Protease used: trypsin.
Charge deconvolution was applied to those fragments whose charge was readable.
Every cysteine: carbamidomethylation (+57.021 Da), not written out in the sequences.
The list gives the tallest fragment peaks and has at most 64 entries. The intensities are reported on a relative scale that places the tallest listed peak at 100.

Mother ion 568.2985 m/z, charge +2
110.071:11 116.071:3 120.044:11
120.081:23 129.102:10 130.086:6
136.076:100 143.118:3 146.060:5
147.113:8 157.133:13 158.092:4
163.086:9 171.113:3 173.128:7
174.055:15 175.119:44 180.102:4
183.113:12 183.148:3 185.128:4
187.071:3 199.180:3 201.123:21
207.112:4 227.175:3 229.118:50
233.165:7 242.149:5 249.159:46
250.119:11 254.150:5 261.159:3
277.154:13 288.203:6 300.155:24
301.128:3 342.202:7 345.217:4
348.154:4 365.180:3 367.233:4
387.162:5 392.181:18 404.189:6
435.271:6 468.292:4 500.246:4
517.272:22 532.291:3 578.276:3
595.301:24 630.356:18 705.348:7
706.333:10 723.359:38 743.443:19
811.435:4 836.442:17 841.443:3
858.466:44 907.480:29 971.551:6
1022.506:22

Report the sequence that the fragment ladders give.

Precursor m/z = 568.2985, charge = 2+, neutral mass = 1134.582 Da.

y series, read from the C-terminus, starting from water plus a proton (19.018):
y1 175.119: +156.101 = R
y2 288.203: +113.084 = L/I
y3 435.271: +147.068 = F
y4 595.301: +160.030 = C(+57.02)
y5 723.359: +128.058 = Q
y6 836.442: +113.083 = L/I
y7 907.480: +71.038 = A
y8 1022.506: +115.026 = D
Delta (MH+ - last y): 113.08 = L/I

The b ions, taken from the N-terminus, build up from a proton (1.007):
b2 229.118: +228.111 = a gap that fits D + L/I, or E + V, or M + P (order open)
b3 300.155: +71.037 = A

Spectrum assigned to LDALQCFIR (calc. 1134.586 Da). The mass differences alone cannot distinguish L from I.

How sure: confident, 99%
Peaks accounted for: y1 (175.119), y2 (288.203), y3 (435.271), y4 (595.301), y5 (723.359), y6 (836.442), y7 (907.480), y8 (1022.506), b2 (229.118), b3 (300.155), y1-NH3 (158.092), y4-NH3 (578.276), y5-NH3 (706.333), a2 (201.123), F immonium (120.081)